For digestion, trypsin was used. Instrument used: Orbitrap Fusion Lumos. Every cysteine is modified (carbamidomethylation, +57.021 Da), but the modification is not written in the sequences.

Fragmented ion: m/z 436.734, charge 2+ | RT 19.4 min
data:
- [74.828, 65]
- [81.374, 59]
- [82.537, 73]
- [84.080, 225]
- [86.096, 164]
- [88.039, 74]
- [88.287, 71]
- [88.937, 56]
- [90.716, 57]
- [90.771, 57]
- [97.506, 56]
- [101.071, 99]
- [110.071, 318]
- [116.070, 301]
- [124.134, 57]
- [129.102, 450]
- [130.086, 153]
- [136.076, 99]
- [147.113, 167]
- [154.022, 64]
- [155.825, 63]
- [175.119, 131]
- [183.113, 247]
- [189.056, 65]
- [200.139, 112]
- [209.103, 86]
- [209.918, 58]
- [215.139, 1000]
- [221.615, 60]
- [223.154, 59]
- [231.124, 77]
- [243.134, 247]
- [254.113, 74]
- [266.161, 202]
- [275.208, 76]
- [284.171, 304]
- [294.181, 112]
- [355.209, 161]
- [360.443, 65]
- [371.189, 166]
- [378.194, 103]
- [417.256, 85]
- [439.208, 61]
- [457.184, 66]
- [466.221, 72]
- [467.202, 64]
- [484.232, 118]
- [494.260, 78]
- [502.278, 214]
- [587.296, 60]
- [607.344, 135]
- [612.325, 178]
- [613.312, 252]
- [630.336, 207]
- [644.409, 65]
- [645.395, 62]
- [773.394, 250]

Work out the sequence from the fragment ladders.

Charge 2+ and m/z 436.734 put the neutral mass of the precursor at 871.453 Da.

Take water plus a proton (19.018) as the start and read the y series from the C-terminus:
y1 147.113: +128.095 = K
y2 284.171: +137.058 = H
y3 355.209: +71.038 = A
y4 502.278: +147.069 = F
y5 630.336: +128.058 = Q
y6 773.394: +143.058 = E(+14.02)
Between the last y ion and the whole peptide (MH+): 99.07 = V

b series, read from the N-terminus, starting from a proton (1.007):
b2 243.134: +242.127 = a gap, perhaps E + L/I, or K + N
b3 371.189: +128.055 = Q

matched_peptide = VE[Methyl]QFAHK; calculated_mass = 871.455 Da.

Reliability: 90%
Peaks accounted for: 215.139 = a2 | 129.102 = y1-18 | 110.071 = immonium H | 284.171 = y2 | 613.312 = y5-17 | 773.394 = y6 | 243.134 = b2 | 84.080 = immonium K-17 | 502.278 = y4 | 630.336 = y5 | 266.161 = y2-18 | 147.113 = y1 | 371.189 = b3 | 355.209 = y3 | 130.086 = y1-17 | 484.232 = int. QFAH | 378.194 = y6-18(2+) | 101.071 = immonium Q | 209.103 = int. AH